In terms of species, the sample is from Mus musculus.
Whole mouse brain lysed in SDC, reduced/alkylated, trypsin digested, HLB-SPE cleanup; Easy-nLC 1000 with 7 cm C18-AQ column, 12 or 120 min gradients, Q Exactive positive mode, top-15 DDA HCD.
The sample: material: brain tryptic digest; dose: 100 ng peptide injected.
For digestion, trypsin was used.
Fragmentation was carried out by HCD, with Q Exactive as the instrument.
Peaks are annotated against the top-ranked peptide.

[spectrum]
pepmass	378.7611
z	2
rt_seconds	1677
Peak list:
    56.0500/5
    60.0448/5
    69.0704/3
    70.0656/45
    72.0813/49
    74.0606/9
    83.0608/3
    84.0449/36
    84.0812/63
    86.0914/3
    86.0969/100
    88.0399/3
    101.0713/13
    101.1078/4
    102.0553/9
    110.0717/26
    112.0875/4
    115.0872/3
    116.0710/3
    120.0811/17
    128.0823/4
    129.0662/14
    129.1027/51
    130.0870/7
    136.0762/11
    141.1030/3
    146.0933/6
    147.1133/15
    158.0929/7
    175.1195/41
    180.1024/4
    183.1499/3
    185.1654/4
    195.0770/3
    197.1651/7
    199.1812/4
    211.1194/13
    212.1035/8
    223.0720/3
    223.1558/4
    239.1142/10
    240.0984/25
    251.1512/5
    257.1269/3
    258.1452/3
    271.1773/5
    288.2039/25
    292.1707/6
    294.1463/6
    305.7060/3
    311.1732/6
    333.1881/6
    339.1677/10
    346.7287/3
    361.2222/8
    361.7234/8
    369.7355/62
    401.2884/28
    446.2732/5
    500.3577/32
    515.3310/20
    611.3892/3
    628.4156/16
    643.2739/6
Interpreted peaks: 72.08 -> imm(V); 84.08 -> imm(K-NH3); 86.10 -> imm(L/I); 101.11 -> a1; 112.09 -> imm(R-NH3); 158.09 -> y1-NH3; 175.12 -> y1; 515.33 -> y5; 611.39 -> y6-NH3; 628.42 -> y6
Best candidate: KILGAVR (0.60) or other (0.40)
Measured neutral mass: 755.508 Da